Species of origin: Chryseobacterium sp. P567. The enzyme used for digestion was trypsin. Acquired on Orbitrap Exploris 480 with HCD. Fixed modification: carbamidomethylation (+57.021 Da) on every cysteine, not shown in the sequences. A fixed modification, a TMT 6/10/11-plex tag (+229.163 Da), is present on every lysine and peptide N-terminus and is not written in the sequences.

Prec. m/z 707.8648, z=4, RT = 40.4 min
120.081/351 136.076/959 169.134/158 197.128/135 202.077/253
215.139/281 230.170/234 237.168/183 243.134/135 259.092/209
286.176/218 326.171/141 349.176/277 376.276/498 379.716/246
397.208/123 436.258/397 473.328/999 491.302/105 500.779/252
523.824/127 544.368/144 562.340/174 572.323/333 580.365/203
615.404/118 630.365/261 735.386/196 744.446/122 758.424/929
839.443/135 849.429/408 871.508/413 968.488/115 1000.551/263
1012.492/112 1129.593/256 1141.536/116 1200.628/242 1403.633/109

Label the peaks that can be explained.
376.276	y1 +K
473.328	y2 +P
237.168	y2^2+
544.368	y3 +A
615.404	y4 +A
744.446	y5 +E
572.323	b3 +NVE
735.386	b4 +Y
849.429	b5 +N
1012.492	b6 +Y
1141.536	b7 +E
1403.633	b9 +FD
169.134	internal PV-CO
197.128	internal PV
326.171	internal PVE
397.208	internal APVE
120.081	Imm-F
136.076	Imm-Y
230.170	whole tag

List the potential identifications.
NVEYNYEFDIVSDAPVEAAPK (confident, 99%)

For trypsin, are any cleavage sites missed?
Missed cleavages: none.

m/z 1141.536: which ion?
The ion b7 gives the peak at m/z 1141.536; it corresponds to the first 7 residues (NVEYNYE), charge 1+.

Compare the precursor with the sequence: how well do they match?
The calculated m/z equals 707.8653; accordingly, the error equals -0.7 ppm.

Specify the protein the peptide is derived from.
Large ribosomal subunit protein bL9 (rplI, A0A411DL22, Chryseobacterium indologenes), residues 136 to 156.